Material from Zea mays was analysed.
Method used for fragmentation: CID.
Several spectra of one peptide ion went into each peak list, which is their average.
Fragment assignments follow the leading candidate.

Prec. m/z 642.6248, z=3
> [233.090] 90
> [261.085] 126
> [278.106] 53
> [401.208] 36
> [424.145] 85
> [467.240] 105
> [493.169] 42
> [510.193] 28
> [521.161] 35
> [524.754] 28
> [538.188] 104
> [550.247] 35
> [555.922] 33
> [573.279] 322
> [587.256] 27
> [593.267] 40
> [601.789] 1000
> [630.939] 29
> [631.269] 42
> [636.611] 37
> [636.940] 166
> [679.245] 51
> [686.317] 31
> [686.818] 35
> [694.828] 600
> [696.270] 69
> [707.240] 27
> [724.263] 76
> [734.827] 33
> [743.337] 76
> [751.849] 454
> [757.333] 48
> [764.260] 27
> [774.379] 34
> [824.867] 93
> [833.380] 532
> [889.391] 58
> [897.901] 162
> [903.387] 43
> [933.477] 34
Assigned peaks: 401.208 y(3) | 933.477 y(8) | 467.240 y(8)++ | 524.754 y(9)++ | 573.279 y(10)++ | 601.789 y(11)++ | 694.828 y(12)++ | 751.849 y(13)++ | 833.380 y(14)++ | 555.922 y(14)+++ | 897.901 y(15)++ | 261.085 b(2) | 424.145 b(3) | 538.188 b(4) | 724.263 b(5) | 774.379 y(6)-NH3 | 686.317 y(12)-NH3++ | 743.337 y(13)-NH3++ | 824.867 y(14)-NH3++ | 889.391 y(15)-NH3++ | 521.161 b(4)-NH3 | 707.240 b(5)-NH3 | 764.260 b(6)-NH3 | 233.090 a(2) | 510.193 a(4) | 696.270 a(5) | 636.611 p-H2O+++ | 636.940 p-NH3+++ | 278.106 YN internal | 686.818 y(12)-NH3++ iso1
Top hit: MEYNWGPDAASFRPER
How sure: 99%
Competing matches: none found
Mods: none; Calculated monoisotopic mass: 1924.8526 Da; Bonds covered: 9 of 15; Order not fixed by the main ion series: A9-R13, P14-R16